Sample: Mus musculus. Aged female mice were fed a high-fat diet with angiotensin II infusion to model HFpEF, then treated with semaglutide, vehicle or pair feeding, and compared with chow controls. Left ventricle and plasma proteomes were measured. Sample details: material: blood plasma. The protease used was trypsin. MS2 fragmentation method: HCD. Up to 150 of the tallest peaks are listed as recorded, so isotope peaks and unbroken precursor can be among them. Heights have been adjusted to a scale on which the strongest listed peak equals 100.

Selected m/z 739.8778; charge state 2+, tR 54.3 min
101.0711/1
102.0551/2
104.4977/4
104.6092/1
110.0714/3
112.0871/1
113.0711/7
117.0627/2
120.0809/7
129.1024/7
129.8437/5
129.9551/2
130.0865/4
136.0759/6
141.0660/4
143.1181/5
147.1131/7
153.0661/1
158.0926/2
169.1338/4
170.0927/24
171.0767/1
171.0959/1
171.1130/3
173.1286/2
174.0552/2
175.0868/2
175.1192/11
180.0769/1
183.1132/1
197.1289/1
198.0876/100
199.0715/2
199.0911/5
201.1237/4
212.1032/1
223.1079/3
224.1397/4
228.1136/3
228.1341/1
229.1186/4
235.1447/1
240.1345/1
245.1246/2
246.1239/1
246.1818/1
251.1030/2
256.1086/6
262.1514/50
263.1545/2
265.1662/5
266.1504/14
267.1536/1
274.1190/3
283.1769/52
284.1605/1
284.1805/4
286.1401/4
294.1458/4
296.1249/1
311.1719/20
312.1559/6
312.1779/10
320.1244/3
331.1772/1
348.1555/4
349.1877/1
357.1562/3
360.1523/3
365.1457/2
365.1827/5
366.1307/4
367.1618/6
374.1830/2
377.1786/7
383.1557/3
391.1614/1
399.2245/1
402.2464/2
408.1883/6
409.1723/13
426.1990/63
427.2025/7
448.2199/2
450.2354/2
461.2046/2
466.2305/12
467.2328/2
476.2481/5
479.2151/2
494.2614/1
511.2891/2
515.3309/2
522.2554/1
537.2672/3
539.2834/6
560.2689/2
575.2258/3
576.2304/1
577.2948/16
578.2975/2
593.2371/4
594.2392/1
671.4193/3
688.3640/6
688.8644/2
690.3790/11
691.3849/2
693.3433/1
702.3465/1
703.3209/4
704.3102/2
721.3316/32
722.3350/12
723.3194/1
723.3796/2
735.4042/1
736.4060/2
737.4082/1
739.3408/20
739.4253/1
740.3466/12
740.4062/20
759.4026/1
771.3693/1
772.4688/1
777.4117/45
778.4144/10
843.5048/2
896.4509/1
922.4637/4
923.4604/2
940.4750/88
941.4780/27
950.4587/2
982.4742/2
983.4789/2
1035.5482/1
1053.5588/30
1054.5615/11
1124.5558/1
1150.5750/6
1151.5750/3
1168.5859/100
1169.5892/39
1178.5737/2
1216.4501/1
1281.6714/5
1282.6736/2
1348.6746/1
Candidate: [+26.0157]-NGIDIYSLTVDSR (probable)
Modified residues: an acetaldehyde adduct on the N-terminus
Matched intensity: 72%
Bond coverage: 12 of 12
From protein: Inter alpha-trypsin inhibitor, heavy chain 4 (Itih4, A6X935)
Residues: 31-43
Species: Mus musculus
Order not fixed by the main ion series: none
Peak assignments: {"112.0871": "immonium R-NH3", "113.0711": "a1", "136.0759": "immonium Y", "141.0660": "b1", "143.1181": "internal-GI-CO", "158.0926": "y1-NH3", "170.0927": "a2", "171.0959": "a2 iso1", "171.1130": "internal-GI", "173.1286": "internal-SL-CO", "175.1192": "y1", "180.0769": "b2-H2O", "183.1132": "internal-SL-H2O", "198.0876": "b2", "199.0911": "b2 iso1", "201.1237": "internal-SL", "223.1079": "internal-YS-CO", "229.1186": "internal-ID", "245.1246": "y2-NH3", "251.1030": "internal-YS", "262.1514": "y2", "263.1545": "y2 iso1", "283.1769": "a3", "284.1805": "a3 iso1", "286.1401": "internal-GID", "294.1458": "b3-NH3", "311.1719": "b3", "360.1523": "y3-NH3", "377.1786": "y3", "399.2245": "internal-GIDI", "408.1883": "b4-H2O", "409.1723": "b4-NH3", "426.1990": "b4", "427.2025": "b4 iso1", "476.2481": "y4", "479.2151": "internal-DIYS", "511.2891": "a5", "522.2554": "b5-NH3", "539.2834": "b5", "560.2689": "y5-NH3", "577.2948": "y5", "578.2975": "y5 iso1", "690.3790": "y6", "691.3849": "y6 iso1", "702.3465": "b6", "759.4026": "y7-H2O", "771.3693": "b7-H2O", "777.4117": "y7", "778.4144": "y7 iso1", "922.4637": "y8-H2O", "923.4604": "y8-H2O iso1", "940.4750": "y8", "941.4780": "y8 iso1", "1035.5482": "y9-H2O", "1053.5588": "y9", "1054.5615": "y9 iso1", "1150.5750": "y10-H2O", "1151.5750": "y10-H2O iso1", "1168.5859": "y10", "1169.5892": "y10 iso1", "1281.6714": "y11", "1282.6736": "y11 iso1"}